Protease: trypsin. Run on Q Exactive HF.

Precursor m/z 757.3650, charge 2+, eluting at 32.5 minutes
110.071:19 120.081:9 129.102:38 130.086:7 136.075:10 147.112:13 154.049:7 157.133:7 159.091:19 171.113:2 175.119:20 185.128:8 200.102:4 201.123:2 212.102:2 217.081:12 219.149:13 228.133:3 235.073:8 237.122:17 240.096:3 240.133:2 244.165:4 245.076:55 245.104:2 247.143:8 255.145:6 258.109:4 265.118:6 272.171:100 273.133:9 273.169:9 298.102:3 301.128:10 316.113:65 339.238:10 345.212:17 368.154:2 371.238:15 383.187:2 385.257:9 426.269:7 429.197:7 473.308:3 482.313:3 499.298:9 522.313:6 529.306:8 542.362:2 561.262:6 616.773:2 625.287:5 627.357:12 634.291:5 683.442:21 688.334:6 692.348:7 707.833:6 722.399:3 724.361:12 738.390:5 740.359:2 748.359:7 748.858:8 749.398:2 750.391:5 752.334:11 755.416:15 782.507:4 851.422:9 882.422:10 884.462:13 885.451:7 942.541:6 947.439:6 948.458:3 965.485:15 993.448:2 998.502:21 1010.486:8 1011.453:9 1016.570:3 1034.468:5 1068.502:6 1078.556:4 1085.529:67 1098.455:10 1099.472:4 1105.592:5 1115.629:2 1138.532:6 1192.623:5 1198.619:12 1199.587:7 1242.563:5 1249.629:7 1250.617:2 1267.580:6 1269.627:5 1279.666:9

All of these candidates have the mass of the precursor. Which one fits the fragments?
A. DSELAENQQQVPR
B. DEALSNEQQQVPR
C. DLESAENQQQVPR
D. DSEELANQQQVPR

B, which is DEALSNEQQQVPR. Matched b and y ions by option: 8 for A, 14 for B, 8 for C and 7 for D.

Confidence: very high
Fragment annotation: 175.119 = y1, 272.171 = y2, 371.238 = y3, 499.298 = y4, 627.357 = y5, 755.416 = y6, 884.462 = y7, 998.502 = y8, 1085.529 = y9, 1198.619 = y10, 245.076 = b2, 316.113 = b3, 429.197 = b4, 1242.563 = b11, 255.145 = y2-NH3, 738.390 = y6-NH3, 1068.502 = y9-NH3, 298.102 = b3-H2O, 217.081 = a2, 748.359 = prec-H2O^2+, 748.858 = prec-NH3^2+, 157.133 = internal AL-CO, 185.128 = internal AL, 201.123 = internal LS, 228.133 = internal QV, 240.096 = internal EQ-H2O, 258.109 = internal EQ
Likely interfering peptide: VFEQQC[Carbamidomethyl]AEHLPR, charge 2, m/z 757.37; its peaks: 247.143 = b2, 385.257 = y3, 522.313 = y4, 882.422 = y7, 1010.486 = y8, 1267.580 = y10